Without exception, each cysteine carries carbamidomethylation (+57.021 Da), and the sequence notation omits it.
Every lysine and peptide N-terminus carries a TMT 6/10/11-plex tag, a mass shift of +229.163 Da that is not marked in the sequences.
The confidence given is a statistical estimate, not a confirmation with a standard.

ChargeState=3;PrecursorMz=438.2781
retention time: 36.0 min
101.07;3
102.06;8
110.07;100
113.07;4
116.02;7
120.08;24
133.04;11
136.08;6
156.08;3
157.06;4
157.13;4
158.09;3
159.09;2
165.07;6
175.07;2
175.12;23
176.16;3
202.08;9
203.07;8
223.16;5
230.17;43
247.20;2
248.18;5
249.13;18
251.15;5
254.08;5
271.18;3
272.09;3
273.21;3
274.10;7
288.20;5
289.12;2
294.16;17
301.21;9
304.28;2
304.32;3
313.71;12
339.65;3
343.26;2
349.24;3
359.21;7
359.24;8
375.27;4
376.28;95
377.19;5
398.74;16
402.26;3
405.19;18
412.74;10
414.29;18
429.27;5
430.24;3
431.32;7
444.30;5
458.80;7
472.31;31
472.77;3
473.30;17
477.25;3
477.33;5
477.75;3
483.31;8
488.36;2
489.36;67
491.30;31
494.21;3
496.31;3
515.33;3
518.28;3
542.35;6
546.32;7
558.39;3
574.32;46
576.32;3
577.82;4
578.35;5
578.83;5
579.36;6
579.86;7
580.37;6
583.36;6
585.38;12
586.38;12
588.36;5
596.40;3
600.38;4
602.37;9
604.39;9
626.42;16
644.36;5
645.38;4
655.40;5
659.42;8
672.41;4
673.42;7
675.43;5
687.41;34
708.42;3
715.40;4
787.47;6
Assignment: ALCLHLK
Est. probability: 99%
Molecular formula: C54[13C]8H107N13[15N]2O13S | Monoisotopic mass: 1311.8103 Da | Intensity explained: 47% | Bonds covered: 6 of 6 | Neutral mass: 1311.812 Da
What each peak is: 376.28 y1 +K, 489.36 y2 +L, 626.42 y3 +H, 313.71 y3^2, 301.21 b1 +A, 414.29 b2 +L, 574.32 b3 +C, 687.41 b4 +L, 412.74 b5^2 +H, 273.21 a1, 546.32 a3, 659.42 a4, 223.16 LH-CO internal, 251.15 LH internal, 110.07 Imm-H, 133.04 Imm-C(cam), 230.17 intact tag

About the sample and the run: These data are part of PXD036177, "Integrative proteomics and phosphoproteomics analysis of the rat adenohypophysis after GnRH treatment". This sample is of Rattus norvegicus origin. Sample details: material: adenohypophysis; multiplexed conditions: negative control and GnRH (gonadorelin) treated. Protein cleavage by trypsin. How were the spectra acquired? On Q Exactive HF, using HCD.